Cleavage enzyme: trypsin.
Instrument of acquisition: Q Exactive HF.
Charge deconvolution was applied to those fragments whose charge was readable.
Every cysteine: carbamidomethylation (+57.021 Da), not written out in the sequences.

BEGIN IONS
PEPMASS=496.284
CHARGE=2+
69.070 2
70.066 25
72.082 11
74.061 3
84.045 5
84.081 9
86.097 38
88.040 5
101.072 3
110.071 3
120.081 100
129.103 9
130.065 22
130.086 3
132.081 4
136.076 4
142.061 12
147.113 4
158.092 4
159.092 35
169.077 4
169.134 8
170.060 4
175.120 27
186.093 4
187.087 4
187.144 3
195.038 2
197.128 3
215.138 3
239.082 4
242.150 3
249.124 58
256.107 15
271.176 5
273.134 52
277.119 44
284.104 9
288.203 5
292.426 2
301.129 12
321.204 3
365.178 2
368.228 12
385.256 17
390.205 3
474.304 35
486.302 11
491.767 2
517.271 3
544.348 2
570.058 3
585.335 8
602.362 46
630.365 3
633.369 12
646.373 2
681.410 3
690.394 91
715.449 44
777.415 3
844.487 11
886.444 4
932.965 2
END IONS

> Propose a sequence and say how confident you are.
FEIQSVLR
Conf.: 99%
Other contenders: nothing close

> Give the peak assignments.
72.082 -> imm V | 84.045 -> imm E-H2O | 86.097 -> imm L/I | 101.072 -> imm Q | 120.081 -> imm F | 158.092 -> y1-NH3 | 175.120 -> y1 | 242.150 -> IQ internal | 249.124 -> a2 | 271.176 -> y2-NH3 | 277.119 -> b2 | 288.203 -> y2 | 390.205 -> b3 | 474.304 -> y4 | 585.335 -> y5-NH3 | 602.362 -> y5 | 715.449 -> y6 | 844.487 -> y7

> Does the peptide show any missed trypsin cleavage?
Zero.

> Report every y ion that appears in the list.
y1, y2, y4, y5, y6 and y7.

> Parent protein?
J domain-containing protein (VDGE_06009, A0A444RZL8), residues 434 to 441 (not unique: other genes encoding it, 1).

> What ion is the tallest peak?
It is imm F at m/z 120.081: the immonium ion of phenylalanine.